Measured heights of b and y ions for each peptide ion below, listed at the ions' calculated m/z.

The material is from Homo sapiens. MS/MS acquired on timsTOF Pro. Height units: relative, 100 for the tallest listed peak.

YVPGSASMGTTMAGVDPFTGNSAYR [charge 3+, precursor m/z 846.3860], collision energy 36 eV
(338.18, 93) (y2)
(409.22, 87) (y3)
(496.25, 51) (y4)
(506.75, 96) (y9++)
(564.26, 64) (y10++)
(575.28, 62) (b6)
(610.29, 33) (y5)
(662.31, 59) (b7)
(667.32, 71) (y6)
(677.82, 28) (y13++)
(743.34, 48) (y14++)
(768.36, 53) (y7)
(915.43, 60) (y8)
(951.42, 70) (b10)
(1012.48, 73) (y9)
(1017.46, 78) (y20++)
(1052.47, 8) (b11)
(1127.51, 100) (y10)
(1138.01, 75) (y23++)
(1311.57, 47) (b14)
(1354.64, 63) (y13)

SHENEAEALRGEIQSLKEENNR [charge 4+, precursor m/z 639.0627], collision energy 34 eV
(354.14, 71) (b3)
(395.20, 75) (y6++)
(495.25, 54) (y8++)
(597.23, 72) (b5)
(661.29, 48) (y5)
(662.30, 90) (b12++)
(718.84, 41) (b13++)
(789.38, 62) (y6)
(868.34, 42) (b8)
(902.47, 59) (y7)
(943.49, 100) (y16++)
(979.01, 87) (y17++)
(989.50, 37) (y8)
(1043.53, 82) (y18++)

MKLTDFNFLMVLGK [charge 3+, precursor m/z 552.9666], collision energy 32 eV
(317.22, 67) (y3)
(416.29, 99) (y4)
(547.33, 92) (y5)
(660.41, 89) (y6)
(736.37, 100) (b6)
(850.41, 37) (b7)

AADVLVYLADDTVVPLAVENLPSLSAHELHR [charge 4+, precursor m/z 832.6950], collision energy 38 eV
(357.18, 43) (b4)
(470.26, 45) (b5)
(525.28, 100) (y9++)
(554.30, 50) (y4)
(569.33, 32) (b6)
(630.35, 8) (y11++)
(687.37, 80) (y12++)
(691.36, 65) (y5)
(732.39, 38) (b7)
(751.89, 49) (y13++)
(762.40, 24) (y6)
(801.42, 84) (y14++)
(836.94, 78) (y15++)
(845.48, 39) (b8)
(849.43, 9) (y7)
(893.48, 69) (y16++)
(916.51, 45) (b9)
(942.01, 91) (y17++)
(991.54, 65) (y18++)
(1041.08, 71) (y19++)
(1049.55, 14) (y9)
(1146.57, 41) (b11)
(1146.60, 41) (y10)
(1206.63, 65) (y22++)
(1242.15, 54) (y23++)
(1247.62, 44) (b12)